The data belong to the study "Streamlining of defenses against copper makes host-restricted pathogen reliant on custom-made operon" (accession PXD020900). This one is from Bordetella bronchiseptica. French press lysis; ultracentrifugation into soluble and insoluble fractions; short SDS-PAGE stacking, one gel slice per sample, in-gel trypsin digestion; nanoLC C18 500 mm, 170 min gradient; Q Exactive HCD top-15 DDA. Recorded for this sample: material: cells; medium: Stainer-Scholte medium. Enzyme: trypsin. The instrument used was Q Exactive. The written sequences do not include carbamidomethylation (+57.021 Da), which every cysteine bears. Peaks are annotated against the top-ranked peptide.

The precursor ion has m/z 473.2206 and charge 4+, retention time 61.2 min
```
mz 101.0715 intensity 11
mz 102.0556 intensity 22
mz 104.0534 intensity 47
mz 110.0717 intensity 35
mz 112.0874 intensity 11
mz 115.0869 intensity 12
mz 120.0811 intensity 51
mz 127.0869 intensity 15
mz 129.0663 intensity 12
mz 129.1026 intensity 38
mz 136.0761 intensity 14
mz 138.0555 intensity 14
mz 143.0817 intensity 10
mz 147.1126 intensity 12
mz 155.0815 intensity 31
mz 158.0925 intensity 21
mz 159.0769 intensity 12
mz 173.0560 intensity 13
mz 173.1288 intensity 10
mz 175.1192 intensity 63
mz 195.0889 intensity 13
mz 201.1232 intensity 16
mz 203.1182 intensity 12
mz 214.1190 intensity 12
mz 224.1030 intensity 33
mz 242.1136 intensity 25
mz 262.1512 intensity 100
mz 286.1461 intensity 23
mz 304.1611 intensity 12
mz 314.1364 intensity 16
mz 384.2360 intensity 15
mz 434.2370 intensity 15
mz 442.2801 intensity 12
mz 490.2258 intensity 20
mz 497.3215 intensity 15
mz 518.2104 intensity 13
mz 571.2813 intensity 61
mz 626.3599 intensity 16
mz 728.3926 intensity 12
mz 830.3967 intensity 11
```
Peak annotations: 175.1192 is y1+, 262.1512 is y2+, 571.2813 is y5+, 286.1461 is y5++, 195.0889 is b2+, 518.2104 is b5+, 158.0925 is y1-NH3+, 314.1364 is b3-H2O+, 127.0869 is int(PG-CO), 155.0815 is int(PG), 159.0769 is int(GT), 224.1030 is int(PGS-H2O), 242.1136 is int(PGS), 104.0534 is imm(M), 110.0717 is imm(H), 112.0874 is imm(R-NH3)
Proposed peptide: GHHADIGGTTPGSMPPDSR, 90%
PTMs: none
Chemical formula: C77H120N26O28S
Mass error: +2.5 ppm
Share of listed intensity explained: 57%
Bonds covered: 5 of 18
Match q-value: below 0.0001
Protein match: Hydantoinase B/oxoprolinase (L490_2794, A0ABR4RJK1)
Species: Bordetella bronchiseptica
Stretches of unproven order: G1-H2, H3-D5, I6-M14, P15-D17